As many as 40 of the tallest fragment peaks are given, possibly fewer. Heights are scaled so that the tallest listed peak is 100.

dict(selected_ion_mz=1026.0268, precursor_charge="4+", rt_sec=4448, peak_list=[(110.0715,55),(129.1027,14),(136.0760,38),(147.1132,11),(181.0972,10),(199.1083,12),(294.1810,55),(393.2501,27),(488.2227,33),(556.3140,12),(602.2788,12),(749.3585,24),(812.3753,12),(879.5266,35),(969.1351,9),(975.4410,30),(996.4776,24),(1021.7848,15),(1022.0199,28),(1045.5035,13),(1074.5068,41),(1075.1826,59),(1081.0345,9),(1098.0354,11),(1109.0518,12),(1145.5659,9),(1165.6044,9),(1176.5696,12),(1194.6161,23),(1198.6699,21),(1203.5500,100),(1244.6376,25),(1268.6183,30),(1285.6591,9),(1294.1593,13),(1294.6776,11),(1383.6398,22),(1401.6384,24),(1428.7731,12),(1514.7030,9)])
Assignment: [+26.0157]-VM[+15.9949]DRPGNYVEPTIVTGLGHDASIAHTETFAPILYVFK
Estimated probability: 50%
Lower-ranked matches: [+26.0157]-VMDRP[+15.9949]GNYVEPTIVTGLGHDASIAHTETFAPILYVFK, 5%
Observed mass: 4100.078 Da
Explained peaks (best match): 1203.55 (b10) | 294.18 (y2) | 110.07 (imm(H)) | 1074.51 (b9) | 136.08 (imm(Y)) | 879.53 (y7) | 488.22 (b8^2+) | 975.44 (b8) | 1268.62 (b24^2+) | 393.25 (y3) | 1244.64 (y23^2+) | 749.36 (b13-NH3^2+) | 1401.64 (b12) | 1383.64 (b12-H2O) | 1198.67 (y10) | 1021.78 (precursor-NH3^4+) | 129.10 (y1-H2O) | 1294.16 (y24^2+) | 199.11 (int PT) | 1428.77 (y12) | 812.38 (b7) | 1109.05 (y20^2+) | 602.28 (b10^2+) | 1176.57 (b22^2+) | 556.31 (y4) | 147.11 (y1) | 181.10 (int PT-H2O) | 1165.60 (y21^2+) | 1514.70 (b13) | 1285.66 (y24-NH3^2+)

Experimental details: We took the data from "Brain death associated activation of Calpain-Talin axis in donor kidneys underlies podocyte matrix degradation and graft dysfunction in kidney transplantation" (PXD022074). Source species: Homo sapiens. Sample details: run type: fraction series; material: kidney cortex biopsy, pooled; fraction: gel slice 13. Digestion protease: trypsin. The mass spectrometer was Q Exactive HF.